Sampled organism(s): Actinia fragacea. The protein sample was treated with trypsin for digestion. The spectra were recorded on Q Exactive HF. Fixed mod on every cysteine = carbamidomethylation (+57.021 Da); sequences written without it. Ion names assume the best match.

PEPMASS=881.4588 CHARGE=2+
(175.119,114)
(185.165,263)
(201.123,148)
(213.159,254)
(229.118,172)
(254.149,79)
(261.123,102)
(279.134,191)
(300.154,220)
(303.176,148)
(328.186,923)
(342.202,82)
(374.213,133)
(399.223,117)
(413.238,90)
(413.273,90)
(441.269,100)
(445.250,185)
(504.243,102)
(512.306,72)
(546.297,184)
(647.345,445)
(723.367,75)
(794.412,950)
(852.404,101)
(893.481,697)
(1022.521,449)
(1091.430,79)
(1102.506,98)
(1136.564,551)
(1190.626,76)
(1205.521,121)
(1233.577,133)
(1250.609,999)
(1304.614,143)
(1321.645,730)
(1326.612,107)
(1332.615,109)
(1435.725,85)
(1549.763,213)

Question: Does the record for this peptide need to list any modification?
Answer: No, none to report.

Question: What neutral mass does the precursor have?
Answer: 1760.903 Da, from (m/z − 1.00728) × 2.

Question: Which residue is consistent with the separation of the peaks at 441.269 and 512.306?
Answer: Observed 71.037, residue mass 71.037, matched to alanine (A).

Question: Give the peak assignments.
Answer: 175.119 y1 | 185.165 a2 | 201.123 int. LD-CO | 213.159 b2 | 229.118 int. LD | 300.154 int. DLA | 303.176 y3 | 328.186 b3 | 342.202 int. LDL | 374.213 y4 | 413.238 int. LDLA | 413.273 a4 | 441.269 b4 | 445.250 y5 | 512.306 b5 | 546.297 y6 | 647.345 y7 | 723.367 b7-NH3 | 794.412 y8 | 852.404 b8-NH3 | 893.481 y9 | 1022.521 y10 | 1136.564 y11 | 1233.577 y12-NH3 | 1250.609 y12 | 1304.614 y13-NH3 | 1321.645 y13 | 1549.763 y15

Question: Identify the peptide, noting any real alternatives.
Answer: VLDLANNEVFTTAAGAR
ID confidence: 0.99